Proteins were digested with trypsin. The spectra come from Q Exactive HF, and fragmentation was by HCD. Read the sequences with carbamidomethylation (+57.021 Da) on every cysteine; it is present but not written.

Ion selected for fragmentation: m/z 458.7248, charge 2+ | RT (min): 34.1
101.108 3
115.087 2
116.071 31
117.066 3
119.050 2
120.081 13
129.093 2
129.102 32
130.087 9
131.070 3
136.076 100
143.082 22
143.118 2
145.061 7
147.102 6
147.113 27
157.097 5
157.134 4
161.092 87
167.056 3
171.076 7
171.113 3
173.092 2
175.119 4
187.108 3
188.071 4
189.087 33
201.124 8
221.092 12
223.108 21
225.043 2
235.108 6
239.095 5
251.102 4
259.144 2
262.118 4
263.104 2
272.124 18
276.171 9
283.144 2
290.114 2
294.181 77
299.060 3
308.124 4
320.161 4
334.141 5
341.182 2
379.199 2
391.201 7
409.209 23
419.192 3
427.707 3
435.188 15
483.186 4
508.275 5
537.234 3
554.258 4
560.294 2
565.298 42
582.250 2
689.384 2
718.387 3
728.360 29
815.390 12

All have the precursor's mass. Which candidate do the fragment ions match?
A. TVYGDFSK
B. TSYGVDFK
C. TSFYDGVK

The answer is B. Matched b and y ions per candidate: 3 for A, 8 for B and 4 for C.

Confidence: very high, 99%
Explained peaks: 147.11 (y1); 294.18 (y2); 409.21 (y3); 508.28 (y4); 565.30 (y5); 728.36 (y6); 815.39 (y7); 189.09 (b2); 129.10 (y1-H2O); 130.09 (y1-NH3); 276.17 (y2-H2O); 391.20 (y3-H2O); 171.08 (b2-H2O); 334.14 (b3-H2O); 161.09 (a2); 157.10 (internal GV); 221.09 (internal YG); 223.11 (internal SY-CO); 235.11 (internal DF-CO); 251.10 (internal SY); 263.10 (internal DF); 272.12 (internal GVD); 290.11 (internal SYG-H2O); 308.12 (internal SYG); 320.16 (internal YGV); 419.19 (internal GVDF); 435.19 (internal YGVD); 101.11 (Imm-K); 120.08 (Imm-F); 136.08 (Imm-Y)